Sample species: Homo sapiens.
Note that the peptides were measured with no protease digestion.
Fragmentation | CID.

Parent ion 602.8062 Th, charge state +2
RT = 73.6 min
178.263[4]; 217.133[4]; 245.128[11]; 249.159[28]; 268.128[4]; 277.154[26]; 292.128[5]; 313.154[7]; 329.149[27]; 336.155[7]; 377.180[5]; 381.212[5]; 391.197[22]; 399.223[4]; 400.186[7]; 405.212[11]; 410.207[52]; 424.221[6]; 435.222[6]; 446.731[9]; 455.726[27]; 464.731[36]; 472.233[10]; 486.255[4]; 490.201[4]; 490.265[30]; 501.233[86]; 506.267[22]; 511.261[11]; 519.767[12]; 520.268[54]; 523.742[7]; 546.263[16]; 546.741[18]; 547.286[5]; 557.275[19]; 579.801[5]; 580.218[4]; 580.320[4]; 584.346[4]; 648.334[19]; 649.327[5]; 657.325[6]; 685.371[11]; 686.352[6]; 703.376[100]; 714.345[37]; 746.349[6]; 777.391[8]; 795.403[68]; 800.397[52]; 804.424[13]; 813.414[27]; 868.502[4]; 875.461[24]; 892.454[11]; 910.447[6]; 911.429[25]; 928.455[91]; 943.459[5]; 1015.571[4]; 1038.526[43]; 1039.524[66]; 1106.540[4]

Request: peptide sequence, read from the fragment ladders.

Neutral precursor mass: 1203.598 Da, from m/z 602.8062 at charge 2+.

y ladder as read from the C-terminus, with water plus a proton (19.018) as the base:
y2 313.154: +294.136 = possibly F + F
y3 410.207: +97.053 = P
y4 557.275: +147.068 = F
y5 685.371: +128.096 = K
y6 800.397: +115.026 = D
y7 928.455: +128.058 = Q
What remains between the final y ion and the whole peptide (MH+)? 276.15 = a gap consistent with L/I + Y

The b-ion series, read from the N-terminus, with a start of 1.007 (one proton):
b2 277.154: +276.147 = a gap consistent with L/I + Y
b3 405.212: +128.058 = Q
b5 648.334: +243.122 = a gap consistent with D + K, or R + S
b6 795.403: +147.069 = F
b7 892.454: +97.051 = P
b8 1039.524: +147.070 = F
Delta (MH+ - H2O - last b): 147.07 = F

From these steps alone: (276.147 Da)QDKFPFF.

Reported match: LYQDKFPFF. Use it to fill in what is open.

Gap 276.147 -> LY (276.147)
The whole peptide comes to 1203.596 Da, against 1203.598 measured.

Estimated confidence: 99%
Peak assignments: 217.133 (int. FP-CO); 245.128 (int. FP); 249.159 (a2); 277.154 (b2); 292.128 (int. YQ); 313.154 (y2); 391.197 (int. DKF); 405.212 (b3); 410.207 (y3); 446.731 (b7 2+); 455.726 (y7-H2O 2+); 464.731 (y7 2+); 511.261 (b8-H2O 2+); 520.268 (b8 2+); 546.263 (y8 2+); 557.275 (y4); 648.334 (b5); 685.371 (y5); 777.391 (b6-H2O); 795.403 (b6); 800.397 (y6); 892.454 (b7); 910.447 (y7-H2O); 911.429 (y7-NH3); 928.455 (y7); 1039.524 (b8)